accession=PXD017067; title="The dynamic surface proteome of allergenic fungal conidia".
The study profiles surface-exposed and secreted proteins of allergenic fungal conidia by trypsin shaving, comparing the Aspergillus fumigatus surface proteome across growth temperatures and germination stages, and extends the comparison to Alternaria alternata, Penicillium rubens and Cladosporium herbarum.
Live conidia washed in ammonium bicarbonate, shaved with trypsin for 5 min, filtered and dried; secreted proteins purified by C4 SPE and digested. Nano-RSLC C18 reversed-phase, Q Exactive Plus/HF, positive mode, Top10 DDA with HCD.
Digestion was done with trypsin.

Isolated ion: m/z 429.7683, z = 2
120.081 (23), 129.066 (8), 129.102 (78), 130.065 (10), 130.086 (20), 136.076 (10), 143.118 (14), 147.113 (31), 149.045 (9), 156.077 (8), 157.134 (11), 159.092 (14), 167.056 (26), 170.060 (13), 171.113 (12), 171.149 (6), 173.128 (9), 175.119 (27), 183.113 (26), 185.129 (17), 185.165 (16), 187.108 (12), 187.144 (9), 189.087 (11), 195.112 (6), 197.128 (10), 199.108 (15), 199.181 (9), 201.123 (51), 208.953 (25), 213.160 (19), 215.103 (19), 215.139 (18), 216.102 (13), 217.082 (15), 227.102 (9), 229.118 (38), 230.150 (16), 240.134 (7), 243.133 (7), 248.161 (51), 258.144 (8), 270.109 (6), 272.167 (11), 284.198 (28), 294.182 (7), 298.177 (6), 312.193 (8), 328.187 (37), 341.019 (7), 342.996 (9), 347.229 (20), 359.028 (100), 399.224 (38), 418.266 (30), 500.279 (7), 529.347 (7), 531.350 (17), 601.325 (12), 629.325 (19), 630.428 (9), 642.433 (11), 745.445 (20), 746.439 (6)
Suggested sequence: IDVIAVTK
ID confidence: 0.99
Mods: none
Calculated monoisotopic mass: 857.5222 Da
Precursor mass error: -0.2 ppm
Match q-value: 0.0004
Observed mass: 857.522 Da
Order taken from the database: none
Assigned peaks:
ion	m/z
y1-H2O	129.10
y1-NH3	130.09
y1	147.11
a2	201.12
b2	229.12
y2-H2O	230.15
y2	248.16
int. VIA	284.20
b3	328.19
y3	347.23
int. DVIA	399.22
y4	418.27
y5	531.35
y7	745.45